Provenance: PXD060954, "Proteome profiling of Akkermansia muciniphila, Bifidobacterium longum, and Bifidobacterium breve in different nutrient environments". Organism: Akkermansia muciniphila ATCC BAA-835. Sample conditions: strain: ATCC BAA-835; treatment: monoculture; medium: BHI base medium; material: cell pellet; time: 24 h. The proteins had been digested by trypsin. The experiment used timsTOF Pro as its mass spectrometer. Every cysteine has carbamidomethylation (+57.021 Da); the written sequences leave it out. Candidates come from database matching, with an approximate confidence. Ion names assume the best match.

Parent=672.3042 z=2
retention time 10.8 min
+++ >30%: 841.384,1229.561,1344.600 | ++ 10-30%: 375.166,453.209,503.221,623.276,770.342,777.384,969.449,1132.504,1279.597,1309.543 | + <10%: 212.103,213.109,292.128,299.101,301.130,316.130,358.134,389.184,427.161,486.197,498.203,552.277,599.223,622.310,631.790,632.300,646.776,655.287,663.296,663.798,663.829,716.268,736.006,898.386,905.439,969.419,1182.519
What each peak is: 453.209 (y3 +YDR) | 552.277 (y4 +V) | 770.342 (y6 +M(ox)A) | 841.384 (y7 +A) | 969.449 (y8 +Q) | 1132.504 (y9 +Y) | 1229.561 (y10 +P) | 212.103 (b2 +NP) | 375.166 (b3 +Y) | 503.221 (b4 +Q) | 777.384 (y7-CH4SO) | 358.134 (b3-NH3) | 486.197 (b4-NH3) | 663.296 (precursor-H2O++) | 663.798 (precursor-NH3++) | 292.128 (int YQ) | 389.184 (int PYQ)
Proposed sequence: NPYQAM(ox)AVYDR [0.99]
Mods: oxidation on M6
Chemical formula: C58H86N16O19S
Theoretical neutral mass: 1342.5976 Da
Precursor mass error: -2.8 ppm
Intensity explained: 51%
Backbone bonds with an ion: 7 of 10
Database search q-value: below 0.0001
Source protein: Uncharacterized protein (Amuc_1473, B2UL22)
Neutral mass: 1342.594 Da